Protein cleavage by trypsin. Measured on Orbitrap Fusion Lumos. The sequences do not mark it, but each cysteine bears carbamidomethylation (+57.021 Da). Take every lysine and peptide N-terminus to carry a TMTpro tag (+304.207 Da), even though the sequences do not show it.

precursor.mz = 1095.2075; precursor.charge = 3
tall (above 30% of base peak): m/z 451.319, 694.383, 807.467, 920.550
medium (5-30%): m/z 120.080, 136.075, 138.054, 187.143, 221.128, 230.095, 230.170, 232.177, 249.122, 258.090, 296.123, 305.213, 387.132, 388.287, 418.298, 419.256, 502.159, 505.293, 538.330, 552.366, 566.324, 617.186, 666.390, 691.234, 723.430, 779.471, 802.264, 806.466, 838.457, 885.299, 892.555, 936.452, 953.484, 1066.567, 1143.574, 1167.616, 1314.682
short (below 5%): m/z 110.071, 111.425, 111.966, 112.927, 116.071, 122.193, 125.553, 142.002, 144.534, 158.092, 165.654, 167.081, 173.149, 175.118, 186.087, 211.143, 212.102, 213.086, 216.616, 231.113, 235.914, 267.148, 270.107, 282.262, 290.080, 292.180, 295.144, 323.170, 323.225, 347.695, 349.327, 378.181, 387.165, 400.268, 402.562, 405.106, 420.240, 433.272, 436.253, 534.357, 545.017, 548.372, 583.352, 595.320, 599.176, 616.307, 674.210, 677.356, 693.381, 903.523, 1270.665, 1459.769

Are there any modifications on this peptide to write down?
No reportable modification.

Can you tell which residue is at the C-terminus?
That is lysine (K).

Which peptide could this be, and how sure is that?
NFQILPCEDDGQTFFTLDDGNTK
Confidence: confident
Not ruled out: none

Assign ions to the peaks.
b(3) 694.38 | b(4) 807.47 | b(5) 920.55 | y(1) 451.32 | b(1) 419.26 | y(4) 723.43 | b(2) 566.32 | y(6) 953.48 | y(2) 552.37 | immonium F 120.08 | a(4) 779.47 | int(PCED) 502.16 | int(PCEDD) 617.19 | y(5) 838.46 | int(PCE) 387.13 | intact tag 305.21 | int(PC) 258.09 | a(3) 666.39 | y(8) 1167.62 | a(5) 892.56 | y(7) 1066.57 | a(2) 538.33 | int(PC-CO) 230.10 | y(9) 1314.68 | int(TF-CO) 221.13 | y(6)-NH3 936.45 | int(TF) 249.12 | int(CE) 290.08 | int(CED) 405.11 | b(5)-NH3 903.52 | int(FF) 295.14 | int(PCEDDG) 674.21 | int(GQ) 186.09 | int(FF-CO) 267.15 | b(3)-NH3 677.36 | y(2)-H2O 534.36 | int(GQ-CO) 158.09 | int(TF-H2O) 231.11 | int(LP) 211.14